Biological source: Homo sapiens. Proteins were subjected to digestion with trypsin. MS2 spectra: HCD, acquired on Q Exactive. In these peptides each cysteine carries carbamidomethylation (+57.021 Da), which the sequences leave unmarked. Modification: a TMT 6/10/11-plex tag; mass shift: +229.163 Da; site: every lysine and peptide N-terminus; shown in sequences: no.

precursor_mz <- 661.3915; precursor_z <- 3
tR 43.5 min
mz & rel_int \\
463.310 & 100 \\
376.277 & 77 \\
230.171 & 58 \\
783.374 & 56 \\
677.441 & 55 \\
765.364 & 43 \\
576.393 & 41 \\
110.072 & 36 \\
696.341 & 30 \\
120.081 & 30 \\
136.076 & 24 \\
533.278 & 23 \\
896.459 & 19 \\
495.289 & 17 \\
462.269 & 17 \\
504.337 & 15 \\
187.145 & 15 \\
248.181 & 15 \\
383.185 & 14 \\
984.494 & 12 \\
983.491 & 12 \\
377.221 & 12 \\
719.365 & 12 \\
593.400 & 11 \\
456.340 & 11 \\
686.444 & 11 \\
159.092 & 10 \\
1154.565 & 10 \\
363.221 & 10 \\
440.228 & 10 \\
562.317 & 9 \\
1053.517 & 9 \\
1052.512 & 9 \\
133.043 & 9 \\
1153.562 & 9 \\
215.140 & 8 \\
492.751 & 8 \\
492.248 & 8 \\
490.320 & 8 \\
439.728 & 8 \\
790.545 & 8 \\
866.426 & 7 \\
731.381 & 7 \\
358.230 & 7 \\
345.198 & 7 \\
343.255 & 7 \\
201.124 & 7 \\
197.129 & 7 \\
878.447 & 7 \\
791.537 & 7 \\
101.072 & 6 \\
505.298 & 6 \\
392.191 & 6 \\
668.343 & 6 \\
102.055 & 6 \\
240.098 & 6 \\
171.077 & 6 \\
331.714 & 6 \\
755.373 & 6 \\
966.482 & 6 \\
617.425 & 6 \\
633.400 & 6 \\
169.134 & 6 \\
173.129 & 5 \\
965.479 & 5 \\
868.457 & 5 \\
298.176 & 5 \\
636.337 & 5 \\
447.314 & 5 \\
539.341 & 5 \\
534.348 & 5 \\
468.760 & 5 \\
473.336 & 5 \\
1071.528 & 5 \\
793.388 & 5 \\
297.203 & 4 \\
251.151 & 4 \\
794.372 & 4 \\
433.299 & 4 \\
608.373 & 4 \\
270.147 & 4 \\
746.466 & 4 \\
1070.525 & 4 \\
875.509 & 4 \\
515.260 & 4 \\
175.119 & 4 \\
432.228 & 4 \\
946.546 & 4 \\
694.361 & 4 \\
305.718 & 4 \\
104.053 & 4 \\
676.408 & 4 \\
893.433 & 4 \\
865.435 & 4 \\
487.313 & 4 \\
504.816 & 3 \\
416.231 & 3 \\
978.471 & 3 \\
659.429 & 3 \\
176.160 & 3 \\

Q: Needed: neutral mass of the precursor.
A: Applying (m/z − 1.00728) × 3 yields 1981.153 Da.

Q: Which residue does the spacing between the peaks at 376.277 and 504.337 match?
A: Taking the difference yields 128.060, in agreement with glutamine (Q), residue mass 128.059.

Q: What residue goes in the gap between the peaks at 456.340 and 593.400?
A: Between the peaks lies a gap of 137.060, matching histidine (H), for which the residue mass is 137.059.

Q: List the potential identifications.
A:
1) ILHCLGLAEEIQK - near certain, 99%

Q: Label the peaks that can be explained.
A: immonium Q at 101.072, immonium E at 102.055, immonium H at 110.072, immonium C(cam) at 133.043, cleaved tag at 230.171, b3²⁺ at 297.203, b1 at 343.255, y1 at 376.277, b4²⁺ at 377.221, b2 at 456.340, b6²⁺ at 462.269, y2-NH3 at 487.313, y2 at 504.337, b3 at 593.400, y3 at 617.425, y4 at 746.466, y5 at 875.509, y6 at 946.546

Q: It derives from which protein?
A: Biliverdin reductase A (BLVRA, P53004), residues 278 to 290.

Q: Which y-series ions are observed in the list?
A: y1, y2, y3, y4, y5 and y6.

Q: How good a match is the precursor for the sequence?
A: theoretical_mz=661.3885; error=+4.6 ppm.